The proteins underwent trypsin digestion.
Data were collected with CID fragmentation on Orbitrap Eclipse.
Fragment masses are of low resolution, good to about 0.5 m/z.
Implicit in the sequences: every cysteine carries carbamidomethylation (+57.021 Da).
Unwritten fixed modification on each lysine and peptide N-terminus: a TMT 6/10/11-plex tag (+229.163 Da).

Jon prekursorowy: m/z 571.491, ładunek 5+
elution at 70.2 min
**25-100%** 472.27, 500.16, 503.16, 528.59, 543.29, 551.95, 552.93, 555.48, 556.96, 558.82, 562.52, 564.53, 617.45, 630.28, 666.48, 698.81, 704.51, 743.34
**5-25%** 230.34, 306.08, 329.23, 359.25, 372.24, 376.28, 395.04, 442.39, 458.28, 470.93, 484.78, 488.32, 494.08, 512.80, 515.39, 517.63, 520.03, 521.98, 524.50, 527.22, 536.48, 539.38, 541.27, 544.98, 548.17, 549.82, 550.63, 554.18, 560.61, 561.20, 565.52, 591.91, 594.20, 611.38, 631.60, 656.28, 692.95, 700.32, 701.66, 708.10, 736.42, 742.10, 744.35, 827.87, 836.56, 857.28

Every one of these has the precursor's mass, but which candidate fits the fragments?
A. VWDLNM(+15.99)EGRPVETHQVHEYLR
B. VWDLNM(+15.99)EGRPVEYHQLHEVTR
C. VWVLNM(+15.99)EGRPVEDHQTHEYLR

(A)
Per candidate, the matched b and y ions number 19 for A, 17 for B and 4 for C.

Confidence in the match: very high
Fragment ions: 359.25 is y5++, 541.27 is y8++, 591.91 is y9++, 656.28 is y10++, 555.48 is y13+++, 617.45 is y15+++, 666.48 is y16+++, 704.51 is y17+++, 742.10 is y18+++, 329.23 is b1, 515.39 is b2, 630.28 is b3, 743.34 is b4, 857.28 is b5, 836.56 is b12++, 700.32 is y5-NH3, 744.35 is b4 isotope